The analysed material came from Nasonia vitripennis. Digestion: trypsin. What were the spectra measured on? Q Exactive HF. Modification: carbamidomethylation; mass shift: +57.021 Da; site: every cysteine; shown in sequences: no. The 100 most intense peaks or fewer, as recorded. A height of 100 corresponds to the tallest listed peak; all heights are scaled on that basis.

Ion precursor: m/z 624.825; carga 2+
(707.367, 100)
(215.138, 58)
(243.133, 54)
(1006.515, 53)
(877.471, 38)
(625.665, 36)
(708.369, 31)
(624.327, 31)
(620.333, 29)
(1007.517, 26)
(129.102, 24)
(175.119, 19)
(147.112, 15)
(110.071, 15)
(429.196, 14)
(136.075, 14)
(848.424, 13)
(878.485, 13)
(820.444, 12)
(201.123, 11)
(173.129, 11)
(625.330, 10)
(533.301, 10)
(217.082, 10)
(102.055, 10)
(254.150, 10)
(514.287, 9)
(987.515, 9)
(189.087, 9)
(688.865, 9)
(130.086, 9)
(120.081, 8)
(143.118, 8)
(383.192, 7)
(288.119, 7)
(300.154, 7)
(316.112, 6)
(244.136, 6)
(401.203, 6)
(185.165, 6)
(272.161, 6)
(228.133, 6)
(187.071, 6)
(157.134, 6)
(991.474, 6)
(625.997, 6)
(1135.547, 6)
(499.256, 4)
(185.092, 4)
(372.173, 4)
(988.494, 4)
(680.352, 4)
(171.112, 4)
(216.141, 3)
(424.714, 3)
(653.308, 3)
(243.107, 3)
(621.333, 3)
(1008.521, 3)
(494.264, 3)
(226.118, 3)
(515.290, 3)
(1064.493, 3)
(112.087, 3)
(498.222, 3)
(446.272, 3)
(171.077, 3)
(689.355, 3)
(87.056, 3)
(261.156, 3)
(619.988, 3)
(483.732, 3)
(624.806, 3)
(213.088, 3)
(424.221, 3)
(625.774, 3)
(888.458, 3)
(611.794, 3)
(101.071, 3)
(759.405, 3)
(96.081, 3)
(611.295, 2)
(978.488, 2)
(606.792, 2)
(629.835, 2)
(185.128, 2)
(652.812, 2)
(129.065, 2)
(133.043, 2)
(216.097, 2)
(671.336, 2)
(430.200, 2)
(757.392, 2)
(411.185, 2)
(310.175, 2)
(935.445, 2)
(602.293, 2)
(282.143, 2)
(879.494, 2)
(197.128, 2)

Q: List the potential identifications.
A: {"LEEGISSSSALR": "high"}

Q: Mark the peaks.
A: {"102.055": "Imm-E", "112.087": "Imm-R-NH3", "143.118": "GI-CO internal", "157.134": "AL-CO internal", "171.112": "GI internal", "173.129": "IS-CO internal", "175.119": "y1", "185.128": "AL internal", "187.071": "EG internal", "201.123": "IS internal", "215.138": "a2", "216.141": "a2 M+1", "243.133": "b2", "244.136": "b2 M+1", "254.150": "SAL-H2O internal", "272.161": "SAL internal", "282.143": "EGI-H2O internal", "300.154": "EGI internal", "316.112": "EEG internal", "372.173": "b3", "401.203": "a4", "411.185": "b4-H2O", "429.196": "b4", "430.200": "b4 M+1", "446.272": "y4", "533.301": "y5", "611.295": "b6-H2O", "620.333": "y6", "621.333": "y6 M+1", "689.355": "y7-H2O", "707.367": "y7", "708.369": "y7 M+1", "820.444": "y8", "877.471": "y9", "988.494": "y10-H2O", "1006.515": "y10", "1007.517": "y10 M+1", "1008.521": "y10 M+2", "1135.547": "y11"}